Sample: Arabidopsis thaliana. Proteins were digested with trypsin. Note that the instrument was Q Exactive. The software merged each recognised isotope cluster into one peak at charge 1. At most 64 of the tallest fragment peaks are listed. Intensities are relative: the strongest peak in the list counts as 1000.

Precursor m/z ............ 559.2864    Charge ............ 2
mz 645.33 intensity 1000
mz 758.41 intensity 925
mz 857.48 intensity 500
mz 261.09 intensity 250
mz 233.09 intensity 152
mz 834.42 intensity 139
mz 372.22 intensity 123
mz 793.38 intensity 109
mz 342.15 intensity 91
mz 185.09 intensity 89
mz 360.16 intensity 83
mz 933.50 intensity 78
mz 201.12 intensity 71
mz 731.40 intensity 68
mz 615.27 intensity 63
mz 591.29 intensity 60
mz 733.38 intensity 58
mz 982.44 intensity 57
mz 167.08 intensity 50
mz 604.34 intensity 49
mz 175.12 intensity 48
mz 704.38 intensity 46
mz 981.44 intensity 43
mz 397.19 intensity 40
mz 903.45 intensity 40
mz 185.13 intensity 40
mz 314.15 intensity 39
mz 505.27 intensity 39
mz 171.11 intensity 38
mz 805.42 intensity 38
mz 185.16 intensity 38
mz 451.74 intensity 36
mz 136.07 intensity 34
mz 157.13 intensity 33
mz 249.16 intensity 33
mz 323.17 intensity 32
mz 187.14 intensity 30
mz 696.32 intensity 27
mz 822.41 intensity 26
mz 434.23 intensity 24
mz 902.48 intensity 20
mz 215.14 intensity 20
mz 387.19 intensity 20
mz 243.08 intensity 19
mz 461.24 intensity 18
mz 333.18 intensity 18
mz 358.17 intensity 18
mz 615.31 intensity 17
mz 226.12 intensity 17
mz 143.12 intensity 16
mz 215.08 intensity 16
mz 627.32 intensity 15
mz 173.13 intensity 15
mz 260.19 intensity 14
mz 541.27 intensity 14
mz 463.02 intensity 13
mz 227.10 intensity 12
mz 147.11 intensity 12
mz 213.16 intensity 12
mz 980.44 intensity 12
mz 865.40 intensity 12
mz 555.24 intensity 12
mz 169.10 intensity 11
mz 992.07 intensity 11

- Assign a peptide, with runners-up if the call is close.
  EMVISPQSAR, 99%

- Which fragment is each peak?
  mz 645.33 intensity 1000 [y6]
mz 758.41 intensity 925 [y7]
mz 857.48 intensity 500 [y8]
mz 261.09 intensity 250 [b2]
mz 233.09 intensity 152 [a2]
mz 834.42 intensity 139 [?]
mz 372.22 intensity 123 [?]
mz 793.38 intensity 109 [?]
mz 342.15 intensity 91 [b3-H2O]
mz 185.09 intensity 89 [int. SP]
mz 360.16 intensity 83 [b3]
mz 933.50 intensity 78 [?]
mz 201.12 intensity 71 [int. IS]
mz 731.40 intensity 68 [?]
mz 615.27 intensity 63 [?]
mz 591.29 intensity 60 [?]
mz 733.38 intensity 58 [?]
mz 982.44 intensity 57 [?]
mz 167.08 intensity 50 [int. SP-H2O]
mz 604.34 intensity 49 [?]
mz 175.12 intensity 48 [y1]
mz 704.38 intensity 46 [?]
mz 981.44 intensity 43 [?]
mz 397.19 intensity 40 [?]
mz 903.45 intensity 40 [?]
mz 185.13 intensity 40 [?]
mz 314.15 intensity 39 [?]
mz 505.27 intensity 39 [?]
mz 171.11 intensity 38 [?]
mz 805.42 intensity 38 [?]
mz 185.16 intensity 38 [int. VI-CO]
mz 451.74 intensity 36 [?]
mz 136.07 intensity 34 [?]
mz 157.13 intensity 33 [?]
mz 249.16 intensity 33 [?]
mz 323.17 intensity 32 [y6^2]
mz 187.14 intensity 30 [?]
mz 696.32 intensity 27 [?]
mz 822.41 intensity 26 [?]
mz 434.23 intensity 24 [?]
mz 902.48 intensity 20 [?]
mz 215.14 intensity 20 [?]
mz 387.19 intensity 20 [?]
mz 243.08 intensity 19 [b2-H2O]
mz 461.24 intensity 18 [y4]
mz 333.18 intensity 18 [y3]
mz 358.17 intensity 18 [?]
mz 615.31 intensity 17 [?]
mz 226.12 intensity 17 [int. PQ]
mz 143.12 intensity 16 [?]
mz 215.08 intensity 16 [?]
mz 627.32 intensity 15 [y6-H2O]
mz 173.13 intensity 15 [int. IS-CO]
mz 260.19 intensity 14 [?]
mz 541.27 intensity 14 [y5-NH3]
mz 463.02 intensity 13 [?]
mz 227.10 intensity 12 [?]
mz 147.11 intensity 12 [?]
mz 213.16 intensity 12 [int. VI]
mz 980.44 intensity 12 [?]
mz 865.40 intensity 12 [?]
mz 555.24 intensity 12 [?]
mz 169.10 intensity 11 [?]
mz 992.07 intensity 11 [?]

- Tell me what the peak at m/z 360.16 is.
  Peak m/z 360.16 -> b3: the first 3 residues (EMV), charge 1+.

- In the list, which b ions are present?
  b2 and b3.

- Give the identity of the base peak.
  m/z 645.33, ion y6, the last 6 residues (SPQSAR), charge 1+.